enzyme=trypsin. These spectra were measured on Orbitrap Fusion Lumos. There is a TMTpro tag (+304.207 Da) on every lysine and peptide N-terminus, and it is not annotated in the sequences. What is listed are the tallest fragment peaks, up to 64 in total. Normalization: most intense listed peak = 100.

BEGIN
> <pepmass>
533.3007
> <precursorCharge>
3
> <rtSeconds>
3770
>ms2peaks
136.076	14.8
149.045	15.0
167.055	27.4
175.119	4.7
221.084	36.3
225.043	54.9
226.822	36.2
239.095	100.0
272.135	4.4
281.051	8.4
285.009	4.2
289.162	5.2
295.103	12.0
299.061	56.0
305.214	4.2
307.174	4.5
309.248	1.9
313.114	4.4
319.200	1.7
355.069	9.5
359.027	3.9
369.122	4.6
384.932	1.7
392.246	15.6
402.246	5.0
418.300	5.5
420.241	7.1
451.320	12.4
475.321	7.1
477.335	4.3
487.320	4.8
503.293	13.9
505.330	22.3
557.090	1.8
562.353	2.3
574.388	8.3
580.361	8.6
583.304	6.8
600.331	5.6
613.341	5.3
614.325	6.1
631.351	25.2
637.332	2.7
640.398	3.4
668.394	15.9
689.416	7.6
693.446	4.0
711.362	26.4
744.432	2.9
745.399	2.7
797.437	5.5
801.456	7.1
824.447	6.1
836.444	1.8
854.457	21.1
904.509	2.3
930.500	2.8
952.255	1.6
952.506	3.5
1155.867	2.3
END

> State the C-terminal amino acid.
R (arginine).

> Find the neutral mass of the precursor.
1596.880 Da [(m/z − 1.00728) × 3].

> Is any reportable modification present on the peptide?
No, nothing to report.

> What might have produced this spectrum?
SIYEGIQTINR - confident

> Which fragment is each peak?
136.076 immonium Y, 175.119 y1+, 272.135 y2-NH3+, 289.162 y2+, 305.214 intact tag, 307.174 y5-H2O++, 392.246 b1+, 402.246 y3+, 477.335 a2+, 487.320 b2-H2O+, 503.293 y4+, 505.330 b2+, 613.341 y5-H2O+, 614.325 y5-NH3+, 631.351 y5+, 640.398 a3+, 668.394 b3+, 744.432 y6+, 797.437 b4+, 801.456 y7+, 836.444 b5-H2O+, 854.457 b5+, 930.500 y8+